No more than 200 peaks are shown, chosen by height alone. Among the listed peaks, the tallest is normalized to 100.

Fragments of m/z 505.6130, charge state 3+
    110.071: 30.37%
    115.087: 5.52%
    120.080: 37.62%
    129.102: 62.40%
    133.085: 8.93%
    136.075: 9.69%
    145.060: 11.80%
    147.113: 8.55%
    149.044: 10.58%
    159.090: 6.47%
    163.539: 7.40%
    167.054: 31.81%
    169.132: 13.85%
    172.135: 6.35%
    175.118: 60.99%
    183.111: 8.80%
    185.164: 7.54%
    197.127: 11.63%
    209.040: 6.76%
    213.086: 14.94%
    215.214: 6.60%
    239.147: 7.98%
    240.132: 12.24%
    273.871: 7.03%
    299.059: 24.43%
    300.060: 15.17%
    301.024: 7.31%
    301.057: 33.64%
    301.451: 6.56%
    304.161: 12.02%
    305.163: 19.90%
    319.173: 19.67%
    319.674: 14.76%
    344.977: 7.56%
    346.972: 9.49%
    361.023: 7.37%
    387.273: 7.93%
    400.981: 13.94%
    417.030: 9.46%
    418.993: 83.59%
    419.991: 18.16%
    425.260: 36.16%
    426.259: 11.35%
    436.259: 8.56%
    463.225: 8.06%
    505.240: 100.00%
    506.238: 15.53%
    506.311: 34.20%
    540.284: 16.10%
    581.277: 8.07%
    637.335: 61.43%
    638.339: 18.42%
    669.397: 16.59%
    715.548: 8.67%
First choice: (pyro)-QKPVLESIPDIHR, 99%
Modifications: cyclisation to pyroglutamate on the N-terminus
Elemental formula: C68H111N19O20
Precursor mass error: -5.3 ppm
Matched intensity: 28%
Bonds covered: 6 of 12
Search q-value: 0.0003
Species: Nitrospira moscoviensis
Observed mass: 1513.817 Da
Matched peaks:
m/z 175.118: y1
m/z 425.260: y3
m/z 540.284: y4
m/z 637.335: y5
m/z 319.173: y5^2
m/z 240.132: b2
m/z 436.259: b4
m/z 463.225: int PDIH
m/z 110.071: Imm-H
m/z 319.674: y5^2 M+1
m/z 426.259: y3 M+1
m/z 638.339: y5 M+1

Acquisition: Sample: Nitrospira moscoviensis. Sample conditions: run type: fraction series; strain: M-1; genome: NZ_CP011801.1; material: cells; medium: NOB mineral salts medium with nitrite; setting: membrane bioreactor, steady state; extract: soluble protein fraction, high pH reversed-phase fractionated; fraction: high pH fraction 5. The protease used was trypsin. Analysis was carried out on Q Exactive.